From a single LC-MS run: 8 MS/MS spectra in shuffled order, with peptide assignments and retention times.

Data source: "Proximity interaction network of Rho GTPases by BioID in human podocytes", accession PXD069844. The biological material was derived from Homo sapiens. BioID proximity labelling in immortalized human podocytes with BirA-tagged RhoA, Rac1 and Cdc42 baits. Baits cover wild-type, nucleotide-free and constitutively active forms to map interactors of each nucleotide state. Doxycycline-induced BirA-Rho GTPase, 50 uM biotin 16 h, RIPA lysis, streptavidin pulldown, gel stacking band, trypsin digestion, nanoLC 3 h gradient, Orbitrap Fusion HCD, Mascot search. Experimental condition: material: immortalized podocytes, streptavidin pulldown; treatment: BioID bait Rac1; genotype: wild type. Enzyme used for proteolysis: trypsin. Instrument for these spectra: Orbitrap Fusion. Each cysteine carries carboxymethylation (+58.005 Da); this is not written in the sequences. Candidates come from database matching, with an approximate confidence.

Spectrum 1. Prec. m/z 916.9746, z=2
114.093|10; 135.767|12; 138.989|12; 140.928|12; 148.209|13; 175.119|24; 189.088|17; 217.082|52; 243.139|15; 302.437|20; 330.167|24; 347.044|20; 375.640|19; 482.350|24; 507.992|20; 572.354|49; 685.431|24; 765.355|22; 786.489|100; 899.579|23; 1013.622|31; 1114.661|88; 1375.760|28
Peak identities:
m/z 786.489: y7+
m/z 1114.661: y10+
m/z 217.082: b2+
m/z 572.354: y5+
m/z 1013.622: y9+
m/z 330.167: b3+
m/z 175.119: y1+
m/z 685.431: y6+
m/z 899.579: y8+
m/z 189.088: a2+
Match: SELECVTNITLANVIR (confidence 99%)
Recorded at 140.0 min

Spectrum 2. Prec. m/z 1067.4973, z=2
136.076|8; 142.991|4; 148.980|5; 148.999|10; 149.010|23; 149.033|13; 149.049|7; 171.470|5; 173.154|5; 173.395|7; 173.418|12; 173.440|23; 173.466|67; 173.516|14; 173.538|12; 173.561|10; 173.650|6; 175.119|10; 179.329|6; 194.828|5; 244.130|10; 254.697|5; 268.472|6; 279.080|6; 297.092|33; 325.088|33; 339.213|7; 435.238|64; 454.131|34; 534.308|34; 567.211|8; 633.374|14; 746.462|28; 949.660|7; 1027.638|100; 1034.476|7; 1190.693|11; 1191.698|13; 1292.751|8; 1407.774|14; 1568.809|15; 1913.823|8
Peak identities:
m/z 1027.638: y9+
m/z 435.238: y3+
m/z 454.131: b3+
m/z 534.308: y4+
m/z 325.088: b2+
m/z 297.092: a2+
m/z 746.462: y6+
m/z 633.374: y5+
m/z 1191.698: y10+ M+1
m/z 1190.693: y10+
m/z 175.119: y1+
m/z 567.211: b4+
m/z 136.076: immonium Y
Match: CYELCDTYPALLVVPYR (confidence 99%)
Recorded at 159.2 min

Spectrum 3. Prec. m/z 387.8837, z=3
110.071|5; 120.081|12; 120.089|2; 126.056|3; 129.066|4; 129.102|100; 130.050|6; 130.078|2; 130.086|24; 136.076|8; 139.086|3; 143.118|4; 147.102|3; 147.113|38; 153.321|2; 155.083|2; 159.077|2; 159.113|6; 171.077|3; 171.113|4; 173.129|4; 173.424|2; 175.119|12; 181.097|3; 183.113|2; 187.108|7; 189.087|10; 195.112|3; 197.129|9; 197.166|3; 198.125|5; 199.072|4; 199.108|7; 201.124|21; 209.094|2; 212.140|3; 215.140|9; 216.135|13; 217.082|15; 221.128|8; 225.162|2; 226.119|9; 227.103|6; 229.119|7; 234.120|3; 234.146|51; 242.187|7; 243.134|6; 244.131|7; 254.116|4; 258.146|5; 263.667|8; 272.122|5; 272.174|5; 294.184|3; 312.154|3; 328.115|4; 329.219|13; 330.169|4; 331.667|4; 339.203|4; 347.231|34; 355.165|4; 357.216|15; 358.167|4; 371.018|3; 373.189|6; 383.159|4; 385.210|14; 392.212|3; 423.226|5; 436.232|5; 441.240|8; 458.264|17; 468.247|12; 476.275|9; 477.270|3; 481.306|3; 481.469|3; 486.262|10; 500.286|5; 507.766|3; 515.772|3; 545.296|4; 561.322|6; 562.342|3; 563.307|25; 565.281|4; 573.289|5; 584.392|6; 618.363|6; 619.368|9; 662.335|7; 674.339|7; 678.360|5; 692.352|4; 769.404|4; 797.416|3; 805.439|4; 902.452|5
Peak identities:
m/z 129.102: y1-H2O+
m/z 234.146: y2+
m/z 147.113: y1+
m/z 347.231: y3+
m/z 563.307: y5+
m/z 130.086: y1-NH3+
m/z 458.264: y4-H2O+
m/z 357.216: b3+
m/z 216.135: y2-H2O+
m/z 329.219: a3+
m/z 486.262: internal KDLE
m/z 476.275: y4+
m/z 674.339: y6-H2O+
m/z 242.187: b2+
m/z 902.452: y8-H2O+
m/z 692.352: y6+
m/z 339.203: b3-H2O+
m/z 545.296: y5-H2O+
m/z 330.169: internal LES
m/z 805.439: y7+
m/z 797.416: b7-H2O+
m/z 312.154: internal LES-H2O
m/z 515.772: y9-H2O++
m/z 225.162: b2-NH3+
Match: IKDLESELSK (confidence 99%)
Recorded at 63.9 min

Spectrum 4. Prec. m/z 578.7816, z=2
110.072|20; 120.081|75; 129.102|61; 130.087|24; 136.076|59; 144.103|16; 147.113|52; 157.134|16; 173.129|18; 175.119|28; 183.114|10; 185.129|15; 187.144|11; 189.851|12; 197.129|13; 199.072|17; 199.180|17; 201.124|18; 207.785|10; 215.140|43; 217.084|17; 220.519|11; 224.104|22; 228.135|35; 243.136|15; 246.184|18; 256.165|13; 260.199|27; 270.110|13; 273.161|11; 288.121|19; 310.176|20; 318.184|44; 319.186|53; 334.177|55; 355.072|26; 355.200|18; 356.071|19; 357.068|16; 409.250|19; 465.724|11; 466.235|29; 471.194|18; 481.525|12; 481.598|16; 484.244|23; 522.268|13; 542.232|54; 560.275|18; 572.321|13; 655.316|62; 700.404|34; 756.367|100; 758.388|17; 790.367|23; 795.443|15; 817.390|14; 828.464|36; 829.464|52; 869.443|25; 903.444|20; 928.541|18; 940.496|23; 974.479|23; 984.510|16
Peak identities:
m/z 756.367: y6+
m/z 655.316: y5+
m/z 129.102: y1-H2O+
m/z 136.076: immonium Y
m/z 542.232: y4+
m/z 147.113: y1+
m/z 869.443: y7+
m/z 130.087: y1-NH3+
m/z 484.244: b5-H2O+
m/z 940.496: y8+
m/z 310.176: y2+
m/z 288.121: b3+
m/z 471.194: y3+
m/z 217.084: b2+
m/z 199.072: b2-H2O+
m/z 270.110: b3-H2O+
Match: ESALTLACYK (confidence 99%)
Recorded at 90.2 min

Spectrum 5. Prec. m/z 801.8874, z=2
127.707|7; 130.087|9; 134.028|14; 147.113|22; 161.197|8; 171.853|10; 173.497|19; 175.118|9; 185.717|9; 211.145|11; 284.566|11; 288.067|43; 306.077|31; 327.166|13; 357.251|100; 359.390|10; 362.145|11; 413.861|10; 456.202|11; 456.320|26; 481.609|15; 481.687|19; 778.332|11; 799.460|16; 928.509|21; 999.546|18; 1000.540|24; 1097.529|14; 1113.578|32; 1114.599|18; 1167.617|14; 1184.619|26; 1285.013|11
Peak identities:
m/z 357.251: y3+
m/z 288.067: b3-H2O+
m/z 1113.578: y10+
m/z 306.077: b3+
m/z 1184.619: y11+
m/z 456.320: y4+
m/z 147.113: y1+
m/z 928.509: y8+
m/z 999.546: y9+
m/z 799.460: y7+
m/z 211.145: internal PI
m/z 130.087: y1-NH3+
Match: GSCIANAEEVDVPIK (confidence 99%)
Recorded at 99.0 min

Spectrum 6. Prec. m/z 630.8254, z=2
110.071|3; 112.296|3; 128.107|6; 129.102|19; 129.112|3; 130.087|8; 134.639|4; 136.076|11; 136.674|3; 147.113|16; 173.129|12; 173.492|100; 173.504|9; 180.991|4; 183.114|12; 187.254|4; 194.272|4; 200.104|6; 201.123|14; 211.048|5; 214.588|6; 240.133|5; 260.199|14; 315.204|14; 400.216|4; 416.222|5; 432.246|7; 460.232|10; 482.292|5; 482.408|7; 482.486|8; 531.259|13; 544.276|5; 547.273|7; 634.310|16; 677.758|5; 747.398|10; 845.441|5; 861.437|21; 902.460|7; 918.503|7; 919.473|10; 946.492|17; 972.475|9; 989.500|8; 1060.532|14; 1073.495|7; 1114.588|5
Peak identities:
m/z 861.437: y8+
m/z 129.102: y1-H2O+
m/z 634.310: y6+
m/z 147.113: y1+
m/z 201.123: b2+
m/z 260.199: y2+
m/z 1060.532: y10+
m/z 173.129: a2+
m/z 183.114: b2-H2O+
m/z 747.398: y7+
m/z 972.475: y9-NH3+
m/z 130.087: y1-NH3+
m/z 989.500: y9+
m/z 547.273: y5+
m/z 432.246: y4+
m/z 400.216: b4+
Match: VTAQNLSDGDIK (confidence 99%)
Recorded at 64.2 min

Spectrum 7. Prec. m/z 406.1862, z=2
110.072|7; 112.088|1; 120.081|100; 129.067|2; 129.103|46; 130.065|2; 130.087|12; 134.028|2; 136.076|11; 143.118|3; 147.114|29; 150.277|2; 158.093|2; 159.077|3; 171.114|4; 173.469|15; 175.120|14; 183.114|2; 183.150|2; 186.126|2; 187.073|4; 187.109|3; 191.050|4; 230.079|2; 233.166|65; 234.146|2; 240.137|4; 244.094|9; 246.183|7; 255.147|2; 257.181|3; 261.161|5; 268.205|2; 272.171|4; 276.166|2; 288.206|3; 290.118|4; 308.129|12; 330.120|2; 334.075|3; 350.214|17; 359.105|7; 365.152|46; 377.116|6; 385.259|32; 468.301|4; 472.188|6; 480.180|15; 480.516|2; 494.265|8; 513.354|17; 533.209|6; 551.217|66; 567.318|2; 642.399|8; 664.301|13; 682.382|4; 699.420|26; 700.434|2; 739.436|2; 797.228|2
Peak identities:
m/z 120.081: immonium F
m/z 551.217: y5+
m/z 233.166: a2+
m/z 365.152: y3+
m/z 129.103: y1-H2O+
m/z 147.114: y1+
m/z 480.180: y4+
m/z 664.301: y6+
m/z 130.087: y1-NH3+
m/z 308.129: y2+
m/z 244.094: internal ADG
m/z 533.209: y5-H2O+
m/z 261.161: b2+
m/z 187.073: internal AD
m/z 290.118: y2-H2O+
m/z 159.077: internal AD-CO
m/z 334.075: internal DGC
Match: FIADGCK (confidence 99%)
Recorded at 51.8 min

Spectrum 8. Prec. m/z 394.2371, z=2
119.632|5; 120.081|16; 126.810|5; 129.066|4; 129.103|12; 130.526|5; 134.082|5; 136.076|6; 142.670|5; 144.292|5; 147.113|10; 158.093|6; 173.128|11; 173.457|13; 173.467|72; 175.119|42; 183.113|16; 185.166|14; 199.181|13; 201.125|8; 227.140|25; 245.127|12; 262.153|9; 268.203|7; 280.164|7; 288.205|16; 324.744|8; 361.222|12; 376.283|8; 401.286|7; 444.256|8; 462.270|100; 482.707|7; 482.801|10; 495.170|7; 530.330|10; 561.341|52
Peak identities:
m/z 462.270: y4+
m/z 561.341: y5+
m/z 175.119: y1+
m/z 227.140: b2+
m/z 183.113: internal VT-H2O
m/z 361.222: y3+
m/z 245.127: y2-NH3+
m/z 173.128: internal VT-CO
m/z 262.153: y2+
m/z 444.256: y4-H2O+
m/z 201.125: internal VT
m/z 158.093: y1-NH3+
Match: (ac)-ALVTVSR (confidence 99%)
Recorded at 90.7 min